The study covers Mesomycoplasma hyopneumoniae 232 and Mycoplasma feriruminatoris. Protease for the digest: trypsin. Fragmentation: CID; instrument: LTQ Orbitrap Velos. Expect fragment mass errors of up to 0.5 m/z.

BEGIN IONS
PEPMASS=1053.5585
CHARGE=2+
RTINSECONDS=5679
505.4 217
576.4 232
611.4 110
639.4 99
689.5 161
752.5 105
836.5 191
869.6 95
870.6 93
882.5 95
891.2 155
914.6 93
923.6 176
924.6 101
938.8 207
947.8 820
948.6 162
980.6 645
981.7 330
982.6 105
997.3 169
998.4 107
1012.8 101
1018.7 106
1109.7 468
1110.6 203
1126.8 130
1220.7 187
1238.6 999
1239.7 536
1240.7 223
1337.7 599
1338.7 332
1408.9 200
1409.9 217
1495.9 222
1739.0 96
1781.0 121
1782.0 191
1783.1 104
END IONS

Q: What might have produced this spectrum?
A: IVIGGGNSAVEEGSFLASIASK
Confidence in the match: very high

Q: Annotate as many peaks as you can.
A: y5 505.4; y6 576.4; b7 611.4; y7 689.5; b9-NH3 752.5; y8 836.5; y19++ 891.2; y9 923.6; y9 13C 924.6; y20++ 947.8; y10 980.6; y10 13C 981.7; y21++ 997.3; y11 1109.7; y11 13C 1110.6; b12 1126.8; y12-H2O 1220.7; y12 1238.6; y12 13C 1239.7; y13 1337.7; y13 13C 1338.7; y14 1408.9; y14 13C 1409.9; y15 1495.9; y19 1781.0

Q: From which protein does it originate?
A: Thioredoxin reductase (trxB, Q601C1, Mesomycoplasma hyopneumoniae), residues 149 to 170.